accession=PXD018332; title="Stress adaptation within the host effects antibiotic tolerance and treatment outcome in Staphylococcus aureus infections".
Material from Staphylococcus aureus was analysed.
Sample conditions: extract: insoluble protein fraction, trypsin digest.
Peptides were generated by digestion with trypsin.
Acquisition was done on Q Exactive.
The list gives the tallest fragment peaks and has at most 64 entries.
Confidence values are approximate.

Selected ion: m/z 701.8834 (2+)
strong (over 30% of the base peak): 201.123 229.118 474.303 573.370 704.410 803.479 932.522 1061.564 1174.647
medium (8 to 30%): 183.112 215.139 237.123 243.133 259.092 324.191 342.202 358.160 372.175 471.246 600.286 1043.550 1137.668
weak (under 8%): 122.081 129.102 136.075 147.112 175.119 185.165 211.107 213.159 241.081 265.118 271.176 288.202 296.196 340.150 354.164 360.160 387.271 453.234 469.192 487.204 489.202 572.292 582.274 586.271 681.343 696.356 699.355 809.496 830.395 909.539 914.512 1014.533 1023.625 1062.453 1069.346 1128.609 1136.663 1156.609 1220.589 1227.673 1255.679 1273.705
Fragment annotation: 175.119 y1, 185.165 int VI-CO, 201.123 a2, 211.107 b2-H2O, 213.159 int VI, 215.139 int IE-CO, 229.118 b2, 241.081 int EE-H2O, 243.133 int IE, 259.092 int EE, 271.176 y2-NH3, 288.202 y2, 324.191 b3-H2O, 340.150 int EEV-H2O, 342.202 b3, 354.164 int IEE-H2O, 358.160 int EEV, 360.160 int EVM, 372.175 int IEE, 387.271 y3, 453.234 b4-H2O, 471.246 b4, 474.303 y4, 489.202 int EEVM, 572.292 a5, 573.370 y5, 582.274 b5-H2O, 600.286 b5, 681.343 b6-H2O, 699.355 b6, 704.410 y6, 803.479 y7, 830.395 b7, 914.512 y8-H2O, 932.522 y8, 1043.550 y9-H2O, 1061.564 y9, 1174.647 y10, 1273.705 y11
Assignment: EVIEEVMVSVLR (near certain)
PTMs: none
Precursor error: -1.1 ppm
Explained intensity: 88%
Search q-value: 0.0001
Protein: tRNA modification GTPase MnmE (mnmE, A0A0E7XZB8)
Location: 62-73